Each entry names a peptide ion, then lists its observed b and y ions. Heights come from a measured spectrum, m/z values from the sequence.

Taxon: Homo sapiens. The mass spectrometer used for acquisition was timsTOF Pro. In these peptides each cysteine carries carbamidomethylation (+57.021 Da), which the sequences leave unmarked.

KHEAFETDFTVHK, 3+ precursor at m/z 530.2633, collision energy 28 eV
266.161: 213 b2
284.172: 142 y2
307.158: 161 b5(2+)
316.182: 151 y5(2+)
371.680: 149 b6(2+)
373.695: 277 y6(2+)
383.240: 259 y3
395.204: 101 b3
422.203: 410 b7(2+)
424.219: 264 y7(2+)
466.241: 138 b4
479.717: 197 b8(2+)
484.288: 592 y4
562.275: 145 y9(2+)
603.775: 33 b10(2+)
613.309: 1000 b5
631.356: 109 y5
653.309: 180 b11(2+)
662.314: 138 y11(2+)
721.839: 92 b12(2+)
730.844: 168 y12(2+)
742.352: 844 b6
746.383: 778 y6
843.400: 30 b7
847.431: 708 y7
958.427: 129 b8
976.473: 190 y8
1105.495: 13 b9
1123.542: 92 y9
1194.579: 118 y10
1206.543: 68 b10
1305.611: 109 b11
1323.622: 114 y11

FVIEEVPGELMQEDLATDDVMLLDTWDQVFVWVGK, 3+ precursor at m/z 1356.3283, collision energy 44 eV
360.228: 1000 b3
489.282: 793 y4
618.313: 549 b5
735.419: 866 y6

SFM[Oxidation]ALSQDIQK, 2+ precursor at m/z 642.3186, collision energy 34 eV
275.171: 438 y2
453.180: 938 b4
503.282: 715 y4
718.373: 1000 y6
831.457: 762 y7
902.494: 554 y8
1049.530: 700 y9

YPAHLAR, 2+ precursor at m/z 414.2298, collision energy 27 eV
246.156: 259 y2
359.240: 249 y3
496.299: 690 y4
567.336: 1000 y5
664.389: 751 y6

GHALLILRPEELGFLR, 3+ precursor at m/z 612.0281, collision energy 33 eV
195.088: 118 b2
266.125: 112 b3
379.209: 68 b4
435.271: 144 y3
437.785: 90 b8(2+)
480.761: 90 y8(2+)
492.293: 114 y4
558.812: 116 y9(2+)
605.377: 130 y5
615.354: 125 y10(2+)
671.896: 168 y11(2+)
700.406: 86 b13(2+)
718.461: 38 b7
728.438: 540 y12(2+)
734.420: 237 y6
784.980: 567 y13(2+)
820.498: 1000 y14(2+)
830.483: 50 b15(2+)
863.462: 93 y7
889.028: 57 y15(2+)
960.515: 82 y8
1229.700: 20 y10

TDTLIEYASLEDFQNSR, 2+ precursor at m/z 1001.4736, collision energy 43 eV
318.130: 825 b3
431.214: 725 b4
651.321: 558 y5
673.340: 467 b6
766.348: 1000 y6
895.390: 775 y7
907.441: 542 b8
994.473: 550 b9
1095.506: 458 y9
1166.544: 425 y10
1329.607: 775 y11
1458.650: 267 y12